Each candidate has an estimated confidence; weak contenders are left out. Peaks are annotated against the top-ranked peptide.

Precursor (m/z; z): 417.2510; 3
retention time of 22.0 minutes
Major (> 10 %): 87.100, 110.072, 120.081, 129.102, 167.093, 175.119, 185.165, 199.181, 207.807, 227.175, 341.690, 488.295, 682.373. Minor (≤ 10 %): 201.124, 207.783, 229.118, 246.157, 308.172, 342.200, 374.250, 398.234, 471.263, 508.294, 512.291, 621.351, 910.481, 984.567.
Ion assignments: 175.12 y1 +R, 246.16 y2 +A, 374.25 y3 +K, 488.30 y4 +N, 682.37 y5 +H(cam), 341.69 y5++, 398.23 y6++ +L, 910.48 y7 +D, 512.29 y8++ +L, 227.18 b2 +LI, 471.26 y4-NH3, 199.18 a2, 201.12 internal LD-CO, 229.12 internal LD, 308.17 internal LH(cam), 342.20 internal ILD, 110.07 Imm-H
Putative peptide: LILDLH(cam)NKAR (0.90)
Modifications: carbamidomethylation on H6; Molecular formula: C55H96N18O15; Calculated monoisotopic mass: 1248.7303 Da; Error: +0.7 ppm; Share of listed intensity explained: 67%; Bonds covered: 8 of 9; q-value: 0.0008; Precursor neutral mass: 1248.731 Da

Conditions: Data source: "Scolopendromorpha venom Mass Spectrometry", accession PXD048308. Experimental condition: organism: Hemiscolopendra marginata; material: whole venom; extract: tryptic digest with spiked E. coli protein standards. Enzyme used for proteolysis: trypsin. Analysis was carried out on Q Exactive HF.